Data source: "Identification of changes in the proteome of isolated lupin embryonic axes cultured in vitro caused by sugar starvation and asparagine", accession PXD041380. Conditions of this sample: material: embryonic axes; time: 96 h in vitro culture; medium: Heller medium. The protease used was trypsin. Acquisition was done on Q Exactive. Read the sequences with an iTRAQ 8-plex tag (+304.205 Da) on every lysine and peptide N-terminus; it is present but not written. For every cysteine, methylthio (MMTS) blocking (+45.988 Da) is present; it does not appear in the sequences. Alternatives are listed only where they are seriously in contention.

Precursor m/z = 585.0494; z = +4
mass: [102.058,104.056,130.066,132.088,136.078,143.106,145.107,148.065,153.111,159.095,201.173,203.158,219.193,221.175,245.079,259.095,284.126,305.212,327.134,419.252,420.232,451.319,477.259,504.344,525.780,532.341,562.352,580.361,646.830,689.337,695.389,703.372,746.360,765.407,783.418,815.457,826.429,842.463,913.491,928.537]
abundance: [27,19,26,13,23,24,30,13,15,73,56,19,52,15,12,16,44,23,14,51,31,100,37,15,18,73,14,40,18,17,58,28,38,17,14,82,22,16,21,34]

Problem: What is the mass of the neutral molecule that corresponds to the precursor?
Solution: 2336.168 Da, where the mass equals 4 times (m/z − 1.00728).

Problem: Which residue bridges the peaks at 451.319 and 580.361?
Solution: The step is 129.042; glutamate (E) has residue mass 129.043 and matches it.

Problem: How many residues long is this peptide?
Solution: Length: 15 residues.

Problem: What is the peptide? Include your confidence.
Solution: {"DGPDGWLNQHADFEK": "98%"}

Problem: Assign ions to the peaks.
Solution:
451.32 y1
580.36 y2
842.46 y4
913.49 y5
525.78 y6++
646.83 y8++
703.37 y9++
477.26 b2
689.34 b4
746.36 b5
562.35 y2-H2O
305.21 whole tag

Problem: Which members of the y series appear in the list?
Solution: y1, y2, y4, y5, y6, y8 and y9.

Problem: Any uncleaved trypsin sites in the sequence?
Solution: None present.

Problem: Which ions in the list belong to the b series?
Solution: b2, b4 and b5.

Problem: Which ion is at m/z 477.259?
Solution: m/z 477.259 is b2: the first 2 residues (DG), charge 1+.